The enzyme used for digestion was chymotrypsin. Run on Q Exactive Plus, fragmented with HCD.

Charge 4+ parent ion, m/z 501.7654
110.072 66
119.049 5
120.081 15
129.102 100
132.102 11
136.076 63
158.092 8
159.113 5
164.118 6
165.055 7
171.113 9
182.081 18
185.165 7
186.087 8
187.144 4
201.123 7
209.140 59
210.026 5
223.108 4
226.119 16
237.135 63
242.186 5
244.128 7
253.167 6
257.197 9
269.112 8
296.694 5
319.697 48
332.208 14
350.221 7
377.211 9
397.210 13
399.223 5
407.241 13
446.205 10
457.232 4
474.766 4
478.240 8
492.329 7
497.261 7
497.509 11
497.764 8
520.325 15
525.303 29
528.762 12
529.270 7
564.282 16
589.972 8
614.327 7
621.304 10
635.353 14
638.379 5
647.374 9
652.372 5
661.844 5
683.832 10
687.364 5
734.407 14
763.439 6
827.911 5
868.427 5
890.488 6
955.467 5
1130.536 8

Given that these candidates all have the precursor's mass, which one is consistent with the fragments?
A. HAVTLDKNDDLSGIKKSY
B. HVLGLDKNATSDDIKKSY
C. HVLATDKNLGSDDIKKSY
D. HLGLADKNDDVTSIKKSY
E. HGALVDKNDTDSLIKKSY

Answer: B (HVLGLDKNATSDDIKKSY). In terms of matched b and y ions, the counts are 7 for A, 24 for B, 15 for C, 7 for D and 7 for E.

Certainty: 0.99
Fragment matches: 110.072 imm. H, 136.076 imm. Y, 158.092 internal NA-CO, 171.113 internal LG, 182.081 y1, 186.087 internal NA, 209.140 a2, 237.135 b2, 242.186 internal IK, 244.128 internal DK, 257.197 internal KK, 269.112 y2, 319.697 y5++, 332.208 b3-H2O, 350.221 b3, 377.211 y6++, 397.210 y3, 399.223 internal LGLD, 407.241 b4, 457.232 y12+++, 474.766 b9++, 478.240 y8++, 492.329 a5, 497.261 parent-H2O++++, 497.509 parent-NH3++++, 497.764 parent-NH3++++ isotope, 520.325 b5, 525.303 y4, 528.762 y9++, 564.282 y10++, 589.972 y16+++, 621.304 y11++, 635.353 b6, 638.379 y5, 683.832 b13++, 763.439 b7, 827.911 y15++, 868.427 y7, 955.467 y8